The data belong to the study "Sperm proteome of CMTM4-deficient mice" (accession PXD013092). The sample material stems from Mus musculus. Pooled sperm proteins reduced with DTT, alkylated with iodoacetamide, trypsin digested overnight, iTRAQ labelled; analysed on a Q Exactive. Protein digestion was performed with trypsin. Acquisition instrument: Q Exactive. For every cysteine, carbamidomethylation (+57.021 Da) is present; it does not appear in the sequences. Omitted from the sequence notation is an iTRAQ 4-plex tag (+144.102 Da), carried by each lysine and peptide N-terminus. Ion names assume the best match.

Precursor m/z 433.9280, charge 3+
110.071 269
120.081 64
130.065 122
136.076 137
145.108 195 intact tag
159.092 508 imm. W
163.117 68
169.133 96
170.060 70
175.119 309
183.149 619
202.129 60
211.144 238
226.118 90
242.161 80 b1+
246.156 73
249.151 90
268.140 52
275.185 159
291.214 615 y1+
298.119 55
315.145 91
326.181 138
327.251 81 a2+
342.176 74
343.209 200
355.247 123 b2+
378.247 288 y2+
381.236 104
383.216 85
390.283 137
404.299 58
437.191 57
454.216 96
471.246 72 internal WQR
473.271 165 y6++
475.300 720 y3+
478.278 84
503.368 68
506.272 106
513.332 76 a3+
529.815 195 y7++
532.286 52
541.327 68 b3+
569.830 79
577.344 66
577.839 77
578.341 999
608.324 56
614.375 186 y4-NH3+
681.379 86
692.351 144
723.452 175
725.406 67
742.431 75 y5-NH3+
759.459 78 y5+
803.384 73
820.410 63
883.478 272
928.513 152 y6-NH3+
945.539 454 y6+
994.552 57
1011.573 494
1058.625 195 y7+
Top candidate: PIWQRPSK (high)
Chemical formula: C55[13C]6H98N16[15N]2O13; Precursor error: -6.2 ppm; Bond coverage: 6 of 7; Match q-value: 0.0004; Protein match: Endoplasmin (Hsp90b1, P08113); Taxon: Mus musculus